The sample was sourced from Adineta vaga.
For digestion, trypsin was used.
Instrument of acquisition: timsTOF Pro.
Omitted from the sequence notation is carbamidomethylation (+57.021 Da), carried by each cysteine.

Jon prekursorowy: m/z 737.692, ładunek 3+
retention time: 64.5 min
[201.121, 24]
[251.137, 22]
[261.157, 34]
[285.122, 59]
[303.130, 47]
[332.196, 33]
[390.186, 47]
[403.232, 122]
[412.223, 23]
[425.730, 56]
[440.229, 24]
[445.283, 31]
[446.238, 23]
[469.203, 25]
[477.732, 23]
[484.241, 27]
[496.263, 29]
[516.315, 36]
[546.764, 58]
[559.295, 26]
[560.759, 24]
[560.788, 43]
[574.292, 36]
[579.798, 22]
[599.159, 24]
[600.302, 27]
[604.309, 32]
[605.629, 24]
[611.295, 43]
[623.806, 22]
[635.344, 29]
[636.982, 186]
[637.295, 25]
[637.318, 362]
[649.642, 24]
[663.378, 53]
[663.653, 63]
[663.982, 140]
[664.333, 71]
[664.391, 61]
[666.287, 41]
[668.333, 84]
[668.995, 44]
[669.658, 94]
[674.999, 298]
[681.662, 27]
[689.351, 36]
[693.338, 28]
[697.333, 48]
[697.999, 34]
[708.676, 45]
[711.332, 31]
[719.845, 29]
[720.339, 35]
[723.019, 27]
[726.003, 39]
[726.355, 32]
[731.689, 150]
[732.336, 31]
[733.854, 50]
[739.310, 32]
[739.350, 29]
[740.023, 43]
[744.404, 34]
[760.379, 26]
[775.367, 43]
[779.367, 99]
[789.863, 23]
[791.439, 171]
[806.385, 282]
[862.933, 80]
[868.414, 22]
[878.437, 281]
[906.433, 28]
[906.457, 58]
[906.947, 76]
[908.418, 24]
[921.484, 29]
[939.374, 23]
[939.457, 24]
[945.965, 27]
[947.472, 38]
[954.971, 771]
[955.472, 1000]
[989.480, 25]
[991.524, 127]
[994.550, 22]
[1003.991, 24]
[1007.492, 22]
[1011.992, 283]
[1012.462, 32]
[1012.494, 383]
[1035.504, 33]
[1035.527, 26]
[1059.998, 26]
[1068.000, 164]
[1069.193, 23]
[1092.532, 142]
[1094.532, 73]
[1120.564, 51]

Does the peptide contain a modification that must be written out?
Negative.

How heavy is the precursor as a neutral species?
Evaluating 3 × (m/z − 1.00728) gives 2210.054 Da.

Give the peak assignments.
955.472 y17(2+) isotope, 954.971 y17(2+), 1012.494 y18(2+) isotope, 637.318 y17(3+) isotope, 674.999 y18(3+), 1011.992 y18(2+), 806.385 y14(2+), 636.982 y17(3+), 731.689 parent-18(3+), 668.333 y12(2+), 862.933 y15(2+), 285.122 b3-18, 303.130 b3, 689.351 y6, 574.292 internal-PSIFE, 261.157 y2, 332.196 y3, 726.355 b13(2+), 445.283 y4, 906.433 y16(2+), 600.302 b6, 945.965 y17-18(2+), 760.379 y7, 469.203 b5-18, 412.223 internal-NPSI

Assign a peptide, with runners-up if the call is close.
STNPSIFEEGFNKAEDLANK 99%